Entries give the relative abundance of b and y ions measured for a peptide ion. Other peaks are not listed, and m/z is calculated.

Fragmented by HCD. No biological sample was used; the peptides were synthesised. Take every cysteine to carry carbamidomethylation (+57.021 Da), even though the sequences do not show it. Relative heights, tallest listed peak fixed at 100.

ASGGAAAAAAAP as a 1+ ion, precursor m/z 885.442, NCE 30
[
productMz=628.3049 intensity=100 id=b9
productMz=557.2678 intensity=85 id=b8
productMz=486.2307 intensity=69 id=b7
productMz=415.1936 intensity=51 id=b6
productMz=187.1077 intensity=24 id=y2
productMz=344.1565 intensity=20 id=b5
productMz=699.3420 intensity=20 id=b10
]

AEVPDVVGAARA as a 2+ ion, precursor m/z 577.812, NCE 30
[
productMz=855.4683 intensity=100 id=y9
productMz=428.2378 intensity=87 id=y9^2
productMz=201.0870 intensity=70 id=b2
productMz=445.2518 intensity=29 id=y5
productMz=544.3202 intensity=24 id=y6
productMz=477.7720 intensity=19 id=y10^2
productMz=643.3886 intensity=15 id=y7
productMz=300.1554 intensity=13 id=b3
productMz=758.4155 intensity=11 id=y8
productMz=954.5367 intensity=6 id=y10
productMz=611.3035 intensity=3 id=b6
productMz=317.1932 intensity=2 id=y3
productMz=388.2303 intensity=2 id=y4
productMz=512.2351 intensity=2 id=b5
productMz=710.3719 intensity=1 id=b7
productMz=838.4305 intensity=1 id=b9
]

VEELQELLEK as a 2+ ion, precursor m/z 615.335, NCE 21
[
productMz=1001.5513 intensity=100 id=y8
productMz=229.1183 intensity=78 id=b2
productMz=759.4247 intensity=37 id=y6
productMz=872.5088 intensity=33 id=y7
productMz=358.1609 intensity=30 id=b3
productMz=631.3661 intensity=22 id=y5
productMz=389.2395 intensity=15 id=y3
productMz=471.2449 intensity=14 id=b4
productMz=276.1554 intensity=13 id=y2
productMz=1130.5940 intensity=13 id=y9
productMz=565.8006 intensity=11 id=y9^2
productMz=147.1128 intensity=9 id=y1
productMz=501.2793 intensity=8 id=y8^2
productMz=502.3235 intensity=8 id=y4
productMz=599.3035 intensity=8 id=b5
productMz=841.4302 intensity=8 id=b7
productMz=954.5142 intensity=7 id=b8
productMz=1083.5569 intensity=6 id=b9
productMz=728.3461 intensity=4 id=b6
productMz=436.7580 intensity=1 id=y7^2
]

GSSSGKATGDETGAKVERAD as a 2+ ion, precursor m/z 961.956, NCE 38
[
productMz=1348.6339 intensity=100 id=y13
productMz=1419.6710 intensity=98 id=y14
productMz=1247.5862 intensity=91 id=y12
productMz=1075.5378 intensity=78 id=y10
productMz=575.2784 intensity=49 id=b7
productMz=946.4952 intensity=46 id=y9
productMz=845.4476 intensity=38 id=y8
productMz=361.1830 intensity=36 id=y3
productMz=589.2940 intensity=31 id=y5
productMz=490.2256 intensity=22 id=y4
productMz=1190.5648 intensity=22 id=y11
productMz=717.3890 intensity=20 id=y6
productMz=504.2412 intensity=18 id=b6
productMz=676.3260 intensity=16 id=b8
productMz=846.4134 intensity=15 id=y17^2
productMz=774.3867 intensity=14 id=y15^2
productMz=788.4261 intensity=13 id=y7
productMz=145.0608 intensity=12 id=b2
productMz=802.8973 intensity=12 id=y16^2
productMz=376.1463 intensity=10 id=b5
productMz=674.8206 intensity=8 id=y13^2
productMz=848.3745 intensity=8 id=b10
productMz=1604.7875 intensity=7 id=y16
productMz=319.1248 intensity=6 id=b4
productMz=889.9294 intensity=6 id=y18^2
productMz=710.3392 intensity=5 id=y14^2
productMz=1334.6183 intensity=5 id=b15
productMz=859.9188 intensity=4 id=b18^2
productMz=895.4374 intensity=4 id=b19^2
productMz=232.0928 intensity=3 id=b3
productMz=1547.7660 intensity=3 id=y15
]

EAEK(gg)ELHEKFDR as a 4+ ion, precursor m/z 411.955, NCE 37
[
productMz=694.3519 intensity=100 id=y5
productMz=416.2090 intensity=94 id=y6^2
productMz=565.3093 intensity=85 id=y4
productMz=175.1190 intensity=79 id=y1
productMz=437.2143 intensity=71 id=y3
productMz=290.1459 intensity=31 id=y2
productMz=831.4108 intensity=29 id=y6
productMz=537.2723 intensity=23 id=y8^2
productMz=472.7511 intensity=22 id=y7^2
productMz=277.8084 intensity=10 id=y6^3
productMz=944.4948 intensity=10 id=y7
productMz=1073.5375 intensity=7 id=y8
productMz=201.0870 intensity=6 id=b2
productMz=407.7007 intensity=5 id=b6^2
productMz=283.1583 intensity=4 id=y4^2
productMz=347.6796 intensity=4 id=y5^2
productMz=439.2299 intensity=4 id=y9^3
productMz=678.3331 intensity=4 id=b10^2
productMz=219.1108 intensity=3 id=y3^2
productMz=315.5031 intensity=3 id=y7^3
productMz=814.3941 intensity=3 id=b6
productMz=351.1587 intensity=2 id=b5^2
]